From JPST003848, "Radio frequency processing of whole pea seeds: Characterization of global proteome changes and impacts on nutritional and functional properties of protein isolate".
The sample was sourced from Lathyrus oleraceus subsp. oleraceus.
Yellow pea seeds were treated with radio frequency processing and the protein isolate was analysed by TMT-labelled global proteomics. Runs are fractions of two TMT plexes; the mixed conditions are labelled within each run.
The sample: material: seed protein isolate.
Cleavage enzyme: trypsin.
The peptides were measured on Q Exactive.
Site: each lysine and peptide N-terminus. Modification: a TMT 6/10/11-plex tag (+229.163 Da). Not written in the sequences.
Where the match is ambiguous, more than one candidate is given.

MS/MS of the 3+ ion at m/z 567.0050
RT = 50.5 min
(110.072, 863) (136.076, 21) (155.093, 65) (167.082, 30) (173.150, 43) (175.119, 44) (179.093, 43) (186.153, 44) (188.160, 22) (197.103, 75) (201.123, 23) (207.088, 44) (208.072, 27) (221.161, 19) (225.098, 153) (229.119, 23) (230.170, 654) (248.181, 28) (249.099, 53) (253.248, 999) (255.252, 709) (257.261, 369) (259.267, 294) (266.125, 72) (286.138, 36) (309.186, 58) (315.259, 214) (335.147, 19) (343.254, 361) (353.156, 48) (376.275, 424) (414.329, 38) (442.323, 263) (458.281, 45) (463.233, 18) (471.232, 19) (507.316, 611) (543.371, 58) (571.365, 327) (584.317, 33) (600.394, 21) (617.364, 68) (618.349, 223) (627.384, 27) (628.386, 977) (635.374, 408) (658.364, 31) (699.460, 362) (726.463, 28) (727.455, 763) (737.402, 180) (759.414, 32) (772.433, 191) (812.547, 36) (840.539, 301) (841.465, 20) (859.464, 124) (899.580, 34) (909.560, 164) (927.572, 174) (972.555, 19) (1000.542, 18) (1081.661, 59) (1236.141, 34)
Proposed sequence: IVEGVLSHQMK
Certainty: 99%
PTMs: only the fixed ones | Monoisotopic mass: 1697.9904 Da | Intensity explained: 71% | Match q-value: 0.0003 | Protein: ERBB-3 BINDING PROTEIN 1 (KIW84_056729, A0A9D4X406) | Location: 179-189 | Measured neutral mass: 1697.993 Da
Fragment assignments:
mz,ion
376.28,y_1
507.32,y_2
635.37,y_3
772.43,y_4
859.46,y_5
972.56,y_6
343.25,b_1
442.32,b_2
571.37,b_3
628.39,b_4
727.46,b_5
840.54,b_6
927.57,b_7
617.36,y_3-H2O
618.35,y_3-NH3
909.56,b_7-H2O
315.26,a_1
414.33,a_2
543.37,a_3
600.39,a_4
699.46,a_5
812.55,a_6
899.58,a_7
197.10,SH-CO internal
201.12,LS internal
207.09,SH-H2O internal
225.10,SH internal
229.12,VE internal
266.13,HQ internal
286.14,VEG internal
335.15,SHQ-H2O internal
353.16,SHQ internal
110.07,H immonium
230.17,tag ion